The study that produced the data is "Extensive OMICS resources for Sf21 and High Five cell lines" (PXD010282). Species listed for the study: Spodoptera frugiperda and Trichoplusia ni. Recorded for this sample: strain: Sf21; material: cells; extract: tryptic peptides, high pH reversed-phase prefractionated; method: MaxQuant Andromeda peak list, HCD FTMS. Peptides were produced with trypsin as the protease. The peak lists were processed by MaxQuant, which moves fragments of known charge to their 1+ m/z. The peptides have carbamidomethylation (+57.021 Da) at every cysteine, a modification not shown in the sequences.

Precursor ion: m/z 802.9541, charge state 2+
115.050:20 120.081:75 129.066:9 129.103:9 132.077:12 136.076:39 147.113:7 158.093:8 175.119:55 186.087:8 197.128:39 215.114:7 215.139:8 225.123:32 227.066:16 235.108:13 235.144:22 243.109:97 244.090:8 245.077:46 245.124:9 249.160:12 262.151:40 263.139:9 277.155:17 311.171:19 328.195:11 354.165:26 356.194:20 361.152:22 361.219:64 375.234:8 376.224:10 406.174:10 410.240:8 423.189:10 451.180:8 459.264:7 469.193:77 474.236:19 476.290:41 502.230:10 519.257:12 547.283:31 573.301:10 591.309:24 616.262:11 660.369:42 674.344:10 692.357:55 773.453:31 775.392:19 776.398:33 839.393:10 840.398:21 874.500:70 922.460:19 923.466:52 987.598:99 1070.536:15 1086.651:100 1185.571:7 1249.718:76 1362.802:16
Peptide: GGQLYVLTLLADSVR [high]
PTMs: none
Elemental formula: C72H121N19O22
Monoisotopic mass: 1603.8934 Da
Mass error: +0.2 ppm
Bond coverage: 10 of 14
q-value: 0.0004
Observed mass: 1603.894 Da
Annotation: 175.119 = y1 +R; 361.219 = y3 +SV; 547.283 = y5 +AD; 660.369 = y6 +L; 773.453 = y7 +L; 874.500 = y8 +T; 1086.651 = y10 +VL; 1249.718 = y11 +Y; 1362.802 = y12 +L; 115.050 = b2 +GG; 243.109 = b3 +Q; 356.194 = b4 +L; 519.257 = b5 +Y; 158.093 = y1-NH3; 502.230 = b5-NH3; 215.114 = a3; 186.087 = internal GQ; 197.128 = internal LT-H2O; 215.139 = internal LT; 235.144 = internal YV-CO; 249.160 = internal LY-CO; 263.139 = internal YV; 277.155 = internal LY; 376.224 = internal LYV; 136.076 = Imm-Y